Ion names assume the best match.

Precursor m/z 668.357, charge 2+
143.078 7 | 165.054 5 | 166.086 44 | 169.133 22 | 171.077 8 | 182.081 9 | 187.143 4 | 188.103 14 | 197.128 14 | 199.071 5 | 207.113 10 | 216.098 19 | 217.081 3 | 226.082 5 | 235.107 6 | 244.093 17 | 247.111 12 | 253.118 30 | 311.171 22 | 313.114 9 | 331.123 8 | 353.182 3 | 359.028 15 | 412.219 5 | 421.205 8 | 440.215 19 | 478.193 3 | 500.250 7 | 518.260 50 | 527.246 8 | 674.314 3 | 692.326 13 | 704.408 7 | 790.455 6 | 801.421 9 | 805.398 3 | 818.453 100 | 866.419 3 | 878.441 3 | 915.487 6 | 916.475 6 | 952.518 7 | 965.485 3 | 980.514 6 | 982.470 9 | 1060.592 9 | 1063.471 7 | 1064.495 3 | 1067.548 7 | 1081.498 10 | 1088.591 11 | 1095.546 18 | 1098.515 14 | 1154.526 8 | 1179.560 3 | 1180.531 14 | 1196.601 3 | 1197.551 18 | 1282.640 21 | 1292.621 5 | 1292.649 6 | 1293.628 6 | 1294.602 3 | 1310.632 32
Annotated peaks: y1 +F = 166.086 | y4 +PGT = 421.205 | y5 +P = 518.260 | b2 +AY = 235.107 | b6 = 704.408 | b7 +N = 818.453 | y5-H2O = 500.250 | b7-NH3 = 801.421 | a2 = 207.113 | a7 = 790.455 | int(PPGT) = 353.182
Call: AYRVTLNPPGTF, probable, 90%
Formula: C62H94N16O17
Monoisotopic mass: 1334.6983 Da
Share of listed intensity explained: 32%
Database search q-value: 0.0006
Protein: NADH dehydrogenase [ubiquinone] 1 alpha subcomplex subunit 11 (NDUFA11, Q86Y39)
Residues: 38-49
Protein's organism: Homo sapiens
Observed mass: 1334.699 Da
Order not fixed by the main ion series: A1-Y2, R3-L6, P9-T11

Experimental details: Organism(s): Homo sapiens. Experimental condition: extract: MHC class I immunoprecipitated peptides. Enzyme: none (no digestion step). The mass spectrometer was orbitrap.